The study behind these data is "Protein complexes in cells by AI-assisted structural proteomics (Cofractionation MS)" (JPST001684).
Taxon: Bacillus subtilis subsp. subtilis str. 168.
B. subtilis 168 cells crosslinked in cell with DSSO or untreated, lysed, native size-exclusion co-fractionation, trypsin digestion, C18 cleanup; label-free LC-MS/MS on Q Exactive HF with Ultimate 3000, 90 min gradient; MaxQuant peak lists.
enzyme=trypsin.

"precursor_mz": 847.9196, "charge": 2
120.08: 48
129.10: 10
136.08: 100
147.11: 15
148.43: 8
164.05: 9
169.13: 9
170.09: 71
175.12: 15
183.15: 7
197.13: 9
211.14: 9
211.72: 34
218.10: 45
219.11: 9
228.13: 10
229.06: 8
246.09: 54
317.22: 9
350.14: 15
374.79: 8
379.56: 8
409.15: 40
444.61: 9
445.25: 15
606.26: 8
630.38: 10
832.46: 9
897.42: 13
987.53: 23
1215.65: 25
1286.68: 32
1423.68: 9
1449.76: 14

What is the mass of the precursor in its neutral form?
1693.825 Da, found by subtracting 1.00728 from the m/z and multiplying the difference by 2.

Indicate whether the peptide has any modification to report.
Modifications to report: none.

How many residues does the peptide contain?
The peptide is 15 residues long.

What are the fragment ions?
136.08 (Y immonium); 246.09 (b2); 218.10 (a2); 409.15 (b3); 1286.68 (y12); 1215.65 (y11); 987.53 (y9); 147.11 (y1); 350.14 (int. YAD); 1449.76 (y13); 630.38 (y6); 129.10 (y1-H2O); 317.22 (y3); 229.06 (b2-NH3)

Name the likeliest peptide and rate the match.
NMYADIEDLALEVAK
Reliability: high, 99%

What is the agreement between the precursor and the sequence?
The m/z should be 847.9189 in theory, so the error is +0.8 ppm.

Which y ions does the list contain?
y1, y3, y6, y9, y11, y12 and y13.

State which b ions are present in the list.
b2 and b3.

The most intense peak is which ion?
m/z 136.08 = Y immonium; the immonium ion of tyrosine.